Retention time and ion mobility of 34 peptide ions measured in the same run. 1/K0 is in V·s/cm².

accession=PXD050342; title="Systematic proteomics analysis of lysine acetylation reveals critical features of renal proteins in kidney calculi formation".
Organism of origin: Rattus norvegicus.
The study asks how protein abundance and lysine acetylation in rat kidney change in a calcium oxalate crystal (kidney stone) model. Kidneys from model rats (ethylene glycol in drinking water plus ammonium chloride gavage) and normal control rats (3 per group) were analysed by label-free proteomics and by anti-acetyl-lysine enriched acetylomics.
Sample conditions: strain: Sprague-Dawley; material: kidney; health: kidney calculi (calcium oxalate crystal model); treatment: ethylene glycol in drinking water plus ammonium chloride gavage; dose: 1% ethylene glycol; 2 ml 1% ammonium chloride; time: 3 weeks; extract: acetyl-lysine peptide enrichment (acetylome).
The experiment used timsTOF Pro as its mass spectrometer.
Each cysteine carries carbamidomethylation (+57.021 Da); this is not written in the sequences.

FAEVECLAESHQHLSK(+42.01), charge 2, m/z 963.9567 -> 1/K0 1.224, RT 29.2 min
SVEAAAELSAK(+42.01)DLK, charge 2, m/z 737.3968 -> 1/K0 1.089, RT 31.6 min
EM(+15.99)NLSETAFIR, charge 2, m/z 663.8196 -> 1/K0 0.967, RT 30.8 min
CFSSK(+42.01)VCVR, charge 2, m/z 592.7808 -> 1/K0 0.920, RT 22.0 min
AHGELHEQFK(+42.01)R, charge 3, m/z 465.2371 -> 1/K0 0.848, RT 9.0 min
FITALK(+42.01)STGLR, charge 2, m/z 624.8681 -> 1/K0 0.952, RT 38.2 min
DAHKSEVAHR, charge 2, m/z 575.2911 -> 1/K0 0.905, RT 4.1 min
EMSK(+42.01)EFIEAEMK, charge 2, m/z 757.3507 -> 1/K0 1.041, RT 39.4 min
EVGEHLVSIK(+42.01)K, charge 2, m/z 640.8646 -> 1/K0 0.966, RT 21.3 min
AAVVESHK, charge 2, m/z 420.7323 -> 1/K0 0.800, RT 5.1 min
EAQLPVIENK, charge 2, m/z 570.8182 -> 1/K0 0.905, RT 25.6 min
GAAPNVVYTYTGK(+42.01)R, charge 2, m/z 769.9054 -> 1/K0 1.047, RT 28.8 min
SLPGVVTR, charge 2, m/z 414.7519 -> 1/K0 0.795, RT 19.1 min
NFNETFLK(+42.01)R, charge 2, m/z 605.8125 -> 1/K0 0.946, RT 32.8 min
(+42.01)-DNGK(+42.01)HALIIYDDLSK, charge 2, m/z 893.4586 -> 1/K0 1.123, RT 46.5 min
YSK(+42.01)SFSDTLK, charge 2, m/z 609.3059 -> 1/K0 0.941, RT 25.8 min
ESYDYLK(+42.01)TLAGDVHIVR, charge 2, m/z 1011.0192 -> 1/K0 1.267, RT 50.5 min
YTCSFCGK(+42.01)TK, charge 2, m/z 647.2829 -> 1/K0 0.960, RT 15.2 min
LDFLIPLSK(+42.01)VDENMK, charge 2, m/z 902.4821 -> 1/K0 1.132, RT 54.1 min
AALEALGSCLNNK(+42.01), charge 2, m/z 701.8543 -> 1/K0 1.021, RT 39.8 min
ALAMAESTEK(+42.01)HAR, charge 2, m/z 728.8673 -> 1/K0 1.098, RT 12.8 min
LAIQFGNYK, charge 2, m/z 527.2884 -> 1/K0 0.879, RT 34.5 min
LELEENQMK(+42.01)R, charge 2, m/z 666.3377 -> 1/K0 0.975, RT 22.6 min
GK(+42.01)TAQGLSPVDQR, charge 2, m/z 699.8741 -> 1/K0 0.994, RT 17.1 min
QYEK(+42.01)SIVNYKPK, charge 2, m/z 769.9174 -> 1/K0 1.090, RT 20.8 min
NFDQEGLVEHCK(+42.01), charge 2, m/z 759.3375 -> 1/K0 1.031, RT 25.2 min
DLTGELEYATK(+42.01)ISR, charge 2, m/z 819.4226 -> 1/K0 1.076, RT 47.7 min
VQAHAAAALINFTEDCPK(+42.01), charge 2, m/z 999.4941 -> 1/K0 1.196, RT 42.2 min
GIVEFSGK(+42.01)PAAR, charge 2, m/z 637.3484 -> 1/K0 0.937, RT 29.4 min
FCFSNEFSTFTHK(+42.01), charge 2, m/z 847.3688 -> 1/K0 1.113, RT 48.9 min
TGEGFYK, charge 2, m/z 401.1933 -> 1/K0 0.763, RT 11.7 min
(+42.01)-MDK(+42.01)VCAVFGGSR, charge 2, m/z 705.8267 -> 1/K0 1.025, RT 52.7 min
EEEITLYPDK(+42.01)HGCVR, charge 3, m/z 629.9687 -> 1/K0 0.904, RT 27.7 min
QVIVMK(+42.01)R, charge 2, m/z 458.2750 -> 1/K0 0.826, RT 20.2 min